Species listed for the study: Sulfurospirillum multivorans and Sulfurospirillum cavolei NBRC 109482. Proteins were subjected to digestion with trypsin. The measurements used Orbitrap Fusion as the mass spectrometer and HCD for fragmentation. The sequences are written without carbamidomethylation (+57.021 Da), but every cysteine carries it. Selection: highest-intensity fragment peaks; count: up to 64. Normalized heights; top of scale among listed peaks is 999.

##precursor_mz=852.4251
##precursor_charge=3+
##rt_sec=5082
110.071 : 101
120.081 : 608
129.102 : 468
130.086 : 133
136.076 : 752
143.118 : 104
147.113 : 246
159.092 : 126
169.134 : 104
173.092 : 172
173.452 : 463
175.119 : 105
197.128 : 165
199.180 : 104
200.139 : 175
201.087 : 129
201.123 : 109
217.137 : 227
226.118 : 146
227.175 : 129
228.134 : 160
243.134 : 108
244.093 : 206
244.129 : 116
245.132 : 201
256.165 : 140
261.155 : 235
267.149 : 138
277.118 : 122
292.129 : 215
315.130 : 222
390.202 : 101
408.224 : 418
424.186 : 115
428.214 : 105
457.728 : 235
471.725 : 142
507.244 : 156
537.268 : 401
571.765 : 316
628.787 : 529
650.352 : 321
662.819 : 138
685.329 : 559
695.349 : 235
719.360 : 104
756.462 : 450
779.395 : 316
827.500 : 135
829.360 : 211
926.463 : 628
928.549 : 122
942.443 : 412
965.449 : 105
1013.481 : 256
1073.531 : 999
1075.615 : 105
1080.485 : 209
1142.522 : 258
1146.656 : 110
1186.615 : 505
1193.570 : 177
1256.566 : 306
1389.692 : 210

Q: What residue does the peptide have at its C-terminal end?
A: Lysine, K.

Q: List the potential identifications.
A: YQQAHSNIAENLLFFELEFNK [0.99]

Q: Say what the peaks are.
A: y1 at 147.113, y2 at 261.155, y3 at 408.224, y4 at 537.268, y5 at 650.352, y6 at 779.395, y6²⁺ at 390.202, y7 at 926.463, y8 at 1073.531, y9 at 1186.615, b2 at 292.129, b7 at 829.360, b8 at 942.443, b8²⁺ at 471.725, b9 at 1013.481, b9²⁺ at 507.244, b10 at 1142.522, b10²⁺ at 571.765, b11 at 1256.566, b11²⁺ at 628.787, b12²⁺ at 685.329, y1-H2O at 129.102, y1-NH3 at 130.086, y2-NH3 at 244.129, int. AE-CO at 173.092, int. LL-CO at 199.180, int. NI-CO at 200.139, int. AE at 201.087, int. LL at 227.175, int. NI at 228.134, int. EL at 243.134, int. EN at 244.093, int. FE at 277.118, int. AEN at 315.130, int. FFE at 424.186, int. NIAE at 428.214, Imm-H at 110.071, Imm-F at 120.081, Imm-Y at 136.076